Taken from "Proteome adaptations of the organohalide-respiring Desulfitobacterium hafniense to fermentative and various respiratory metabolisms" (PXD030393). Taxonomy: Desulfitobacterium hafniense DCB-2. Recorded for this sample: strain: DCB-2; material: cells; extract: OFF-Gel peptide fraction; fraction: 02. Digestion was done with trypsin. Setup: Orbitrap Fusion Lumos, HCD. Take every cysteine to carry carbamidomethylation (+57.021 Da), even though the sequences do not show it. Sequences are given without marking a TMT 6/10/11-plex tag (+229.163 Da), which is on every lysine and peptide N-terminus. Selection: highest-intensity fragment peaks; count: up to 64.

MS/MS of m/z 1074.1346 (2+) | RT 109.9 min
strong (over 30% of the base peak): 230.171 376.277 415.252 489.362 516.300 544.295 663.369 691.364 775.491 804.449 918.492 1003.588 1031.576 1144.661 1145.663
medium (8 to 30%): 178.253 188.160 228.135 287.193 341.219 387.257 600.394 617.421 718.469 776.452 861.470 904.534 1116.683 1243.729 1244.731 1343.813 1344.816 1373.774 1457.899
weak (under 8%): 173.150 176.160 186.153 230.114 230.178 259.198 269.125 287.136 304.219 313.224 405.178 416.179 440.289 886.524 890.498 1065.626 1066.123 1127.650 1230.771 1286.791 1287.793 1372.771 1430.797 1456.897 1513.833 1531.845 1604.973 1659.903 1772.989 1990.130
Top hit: GQEFIGGILVEGTQIK (almost certain)
Mods: only the fixed ones
Formula: C92[13C]8H165N21[15N]2O28
Theoretical neutral mass: 2146.2403 Da
Precursor error: +6.7 ppm
Matched intensity: 89%
Cleavages seen: 15 of 15
From protein: Amidohydrolase (Dhaf_1389, B8G2C7)
Position in protein: 19-34
Species: Desulfitobacterium hafniense
Residues the ladder does not order: none
Peak labels:
internal-IGG	228.135
internal-TQ	230.114
intact tag	230.171
a1	259.198
internal-GTQ-H2O	269.125
internal-GTQ	287.136
b1	287.193
internal-IGGI	341.219
y1	376.277
a2	387.257
internal-QEF	405.178
b2	415.252
internal-EGTQ	416.179
y2	489.362
a3	516.300
b3	544.295
y3-NH3	600.394
y3	617.421
a4	663.369
b4	691.364
y4	718.469
y5	775.491
a5	776.452
b5	804.449
b6	861.470
y6-H2O	886.524
a7	890.498
y6	904.534
b7	918.492
a8	1003.588
b8	1031.576
precursor-NH3++	1065.626
precursor-NH3++ iso1	1066.123
y8	1116.683
b9	1144.661
b9 iso1	1145.663
b10	1243.729
b10 iso1	1244.731
y10	1286.791
y10 iso1	1287.793
y11	1343.813
b11	1372.771
y12	1456.897